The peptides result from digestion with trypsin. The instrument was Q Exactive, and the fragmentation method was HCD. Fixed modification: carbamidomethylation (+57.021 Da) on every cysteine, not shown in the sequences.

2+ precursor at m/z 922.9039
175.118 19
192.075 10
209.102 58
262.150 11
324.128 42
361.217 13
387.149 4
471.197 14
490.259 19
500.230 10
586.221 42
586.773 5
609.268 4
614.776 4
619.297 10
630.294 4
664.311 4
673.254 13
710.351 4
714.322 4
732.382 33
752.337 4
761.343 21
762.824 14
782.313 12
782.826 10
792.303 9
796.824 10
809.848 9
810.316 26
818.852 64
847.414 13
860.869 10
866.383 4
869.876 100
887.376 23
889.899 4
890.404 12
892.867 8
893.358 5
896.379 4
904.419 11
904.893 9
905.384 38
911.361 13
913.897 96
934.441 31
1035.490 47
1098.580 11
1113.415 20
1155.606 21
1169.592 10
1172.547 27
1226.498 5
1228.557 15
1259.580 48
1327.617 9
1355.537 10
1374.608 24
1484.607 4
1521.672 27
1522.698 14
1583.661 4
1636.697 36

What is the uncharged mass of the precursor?
Computed: 1843.793 Da. Method: (m/z − 1.00728) × 2.

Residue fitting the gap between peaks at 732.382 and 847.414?
Subtraction gives 115.032, which matches the residue mass of aspartate (D) (115.027).

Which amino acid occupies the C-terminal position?
R (arginine).

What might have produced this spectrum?
AHDFDSHTSDLEEVSR (0.99)

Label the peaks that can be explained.
y1 = 175.118; b2 = 209.102; y2 = 262.150; b3 = 324.128; y3 = 361.217; b4 = 471.197; y4 = 490.259; b5 = 586.221; y10++ = 586.773; y5 = 619.297; y11++ = 630.294; b6 = 673.254; y6 = 732.382; y13-H2O++ = 752.337; y13++ = 761.343; a7 = 782.313; b7-H2O = 792.303; y14-H2O++ = 809.848; b7 = 810.316; y14++ = 818.852; y7 = 847.414; y15++ = 887.376; b8-H2O = 893.358; b8 = 911.361; precursor-H2O++ = 913.897; y8 = 934.441; y9 = 1035.490; b10 = 1113.415; y10 = 1172.547; b11 = 1226.498; y11 = 1259.580; b12 = 1355.537; y12 = 1374.608; y13 = 1521.672; b14 = 1583.661; y14 = 1636.697

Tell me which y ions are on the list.
y1, y2, y3, y4, y5, y6, y7, y8, y9, y10, y11, y12, y13, y14 and y15.